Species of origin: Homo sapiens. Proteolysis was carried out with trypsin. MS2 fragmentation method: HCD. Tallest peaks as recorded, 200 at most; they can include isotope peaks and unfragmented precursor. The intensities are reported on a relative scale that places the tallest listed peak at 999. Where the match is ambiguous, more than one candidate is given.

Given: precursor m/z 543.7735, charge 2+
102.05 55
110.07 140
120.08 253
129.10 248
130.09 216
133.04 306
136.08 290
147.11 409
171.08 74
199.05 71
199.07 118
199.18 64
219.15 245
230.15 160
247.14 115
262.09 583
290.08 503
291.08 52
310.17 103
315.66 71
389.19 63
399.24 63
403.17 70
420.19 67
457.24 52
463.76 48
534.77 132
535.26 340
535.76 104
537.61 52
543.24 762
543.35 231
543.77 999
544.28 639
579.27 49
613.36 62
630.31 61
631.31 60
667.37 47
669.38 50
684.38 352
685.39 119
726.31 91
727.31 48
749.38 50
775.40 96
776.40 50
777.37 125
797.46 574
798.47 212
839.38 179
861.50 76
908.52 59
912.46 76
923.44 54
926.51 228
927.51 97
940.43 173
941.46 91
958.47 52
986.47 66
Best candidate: C(+57.02)EIARFYK (confidence 99%)
Modifications: carbamidomethylation on C1 | Chemical formula: C49H75N13O13S | Calculated mass: 1085.5328 Da | Intensity explained: 64% | Precursor neutral mass: 1085.532 Da | Stretches of unproven order: none
Peaks accounted for:
| m/z | ion |
|---|---|
| 102.05 | imm(E) |
| 120.08 | imm(F) |
| 129.10 | y1-H2O |
| 130.09 | y1-NH3 |
| 133.04 | a1 |
| 136.08 | imm(Y) |
| 147.11 | y1 |
| 262.09 | a2 |
| 290.08 | b2 |
| 291.08 | b2 iso1 |
| 310.17 | y2 |
| 315.66 | b5^2+ |
| 389.19 | b6^2+ |
| 399.24 | y6^2+ |
| 403.17 | b3 |
| 457.24 | y3 |
| 463.76 | y7^2+ |
| 534.77 | p-H2O^2+ |
| 535.26 | p-NH3^2+ |
| 535.76 | p-NH3^2+ iso1 |
| 543.77 | p^2+ |
| 613.36 | y4 |
| 630.31 | b5 |
| 667.37 | y5-NH3 |
| 684.38 | y5 |
| 685.39 | y5 iso1 |
| 777.37 | b6 |
| 797.46 | y6 |
| 798.47 | y6 iso1 |
| 926.51 | y7 |
| 927.51 | y7 iso1 |
| 940.43 | b7 |